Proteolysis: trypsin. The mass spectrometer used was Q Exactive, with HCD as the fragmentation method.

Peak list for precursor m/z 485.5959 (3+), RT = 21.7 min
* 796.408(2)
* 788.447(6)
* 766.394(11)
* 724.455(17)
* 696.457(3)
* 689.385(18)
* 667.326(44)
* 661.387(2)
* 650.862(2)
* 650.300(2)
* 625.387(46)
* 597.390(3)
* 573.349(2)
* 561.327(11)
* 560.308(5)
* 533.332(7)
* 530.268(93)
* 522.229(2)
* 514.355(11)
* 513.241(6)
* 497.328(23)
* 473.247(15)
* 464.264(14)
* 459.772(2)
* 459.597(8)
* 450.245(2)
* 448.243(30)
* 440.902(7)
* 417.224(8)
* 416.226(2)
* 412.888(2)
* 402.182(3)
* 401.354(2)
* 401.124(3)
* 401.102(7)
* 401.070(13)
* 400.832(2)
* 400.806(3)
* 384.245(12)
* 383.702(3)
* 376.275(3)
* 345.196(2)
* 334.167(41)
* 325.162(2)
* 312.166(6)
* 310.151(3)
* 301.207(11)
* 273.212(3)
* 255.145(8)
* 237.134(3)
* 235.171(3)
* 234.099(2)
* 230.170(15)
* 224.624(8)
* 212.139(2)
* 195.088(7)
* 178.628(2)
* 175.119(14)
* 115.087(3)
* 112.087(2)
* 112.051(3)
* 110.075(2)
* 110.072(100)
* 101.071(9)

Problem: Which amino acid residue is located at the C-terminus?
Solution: R (arginine).

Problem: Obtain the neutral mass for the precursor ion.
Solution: 1453.766 Da, found by subtracting 1.00728 from the m/z and multiplying the difference by 3.

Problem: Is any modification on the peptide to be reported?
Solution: Yes. Modification entry: a TMT 6/10/11-plex tag on the N-terminus and oxidation on M2.

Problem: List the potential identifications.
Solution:
1. [TMT6plex]-AM[Oxidation]LQVHGGSGPR 0.99

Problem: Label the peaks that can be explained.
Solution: 101.071 is imm(Q), 110.072 is imm(H), 112.087 is imm(R-NH3), 175.119 is y1, 195.088 is internal HG, 230.170 is intact tag, 237.134 is internal VH, 255.145 is y2-NH3, 273.212 is a1, 301.207 is b1, 312.166 is y3-NH3, 325.162 is y7-H2O^2+, 334.167 is y7^2+, 383.702 is y8^2+, 384.245 is b2-CH4SO, 416.226 is y4, 448.243 is b2, 464.264 is parent-CH4SO^3+, 473.247 is y5, 497.328 is b3-CH4SO, 513.241 is y6-NH3, 530.268 is y6, 533.332 is a3, 561.327 is b3, 625.387 is b4-CH4SO, 650.300 is y7-NH3, 661.387 is a4, 667.326 is y7, 689.385 is b4, 724.455 is b5-CH4SO, 766.394 is y8, 788.447 is b5